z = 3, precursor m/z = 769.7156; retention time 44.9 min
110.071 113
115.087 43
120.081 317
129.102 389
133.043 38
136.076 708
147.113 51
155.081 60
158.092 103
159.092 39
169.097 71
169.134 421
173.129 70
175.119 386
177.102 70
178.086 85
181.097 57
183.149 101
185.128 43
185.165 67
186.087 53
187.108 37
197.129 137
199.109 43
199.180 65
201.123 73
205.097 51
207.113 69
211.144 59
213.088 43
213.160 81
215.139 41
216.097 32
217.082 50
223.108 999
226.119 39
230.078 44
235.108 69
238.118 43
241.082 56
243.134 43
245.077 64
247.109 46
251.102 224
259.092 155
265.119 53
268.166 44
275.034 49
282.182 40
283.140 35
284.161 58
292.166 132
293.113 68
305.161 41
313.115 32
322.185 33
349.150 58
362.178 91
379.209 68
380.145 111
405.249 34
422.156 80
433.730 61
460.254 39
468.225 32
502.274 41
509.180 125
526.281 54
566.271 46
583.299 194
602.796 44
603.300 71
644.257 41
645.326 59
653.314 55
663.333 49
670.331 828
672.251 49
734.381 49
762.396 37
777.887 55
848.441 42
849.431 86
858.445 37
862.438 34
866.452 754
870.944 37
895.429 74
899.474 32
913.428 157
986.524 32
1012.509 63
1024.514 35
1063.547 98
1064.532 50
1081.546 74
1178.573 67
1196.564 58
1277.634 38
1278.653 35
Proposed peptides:
1. SYEEYKLVVDGGTPVSGFGFR (confidence 0.99)
PTMs: none
Molecular formula: C106H155N25O33
Calculated mass: 2306.1219 Da
Precursor mass error: +1.3 ppm
Bond coverage: 15 of 20
Measured neutral mass: 2306.125 Da
Peak identities: y1 (175.119), y2 (322.185), y3 (379.209), y4 (526.281), y5 (583.299), y6 (670.331), y8 (866.452), y8^2 (433.730), y10 (1024.514), y11 (1081.546), y12 (1196.564), b2 (251.102), b3 (380.145), b5 (672.251), b7 (913.428), b8 (1012.509), y1-NH3 (158.092), y2-NH3 (305.161), y3-NH3 (362.178), y5-NH3 (566.271), y8-H2O (848.441), y8-NH3 (849.431), y13-H2O (1277.634), b7-H2O (895.429), a2 (223.108), a5 (644.257), internal-VS-H2O (169.097), internal-PV-CO (169.134), internal-GF-CO (177.102), internal-TP-H2O (181.097), internal-LV-CO (185.165), internal-VS (187.108), internal-PV (197.129), internal-TP (199.109), internal-GF (205.097), internal-LV (213.160), internal-GGT (216.097), internal-DGG (230.078), internal-EE-H2O (241.082), internal-EE (259.092), internal-YE-CO (265.119), internal-PVS (284.161), internal-YK (292.166), internal-YE (293.113), internal-SGFG (349.150), internal-YKL (405.249), internal-YEE (422.156), imm(F) (120.081), imm(Y) (136.076)

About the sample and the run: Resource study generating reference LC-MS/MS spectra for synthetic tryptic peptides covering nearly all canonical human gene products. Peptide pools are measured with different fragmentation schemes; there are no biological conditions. Experimental condition: run type: standard. Fragmentation was done with HCD. Material: synthetic peptides.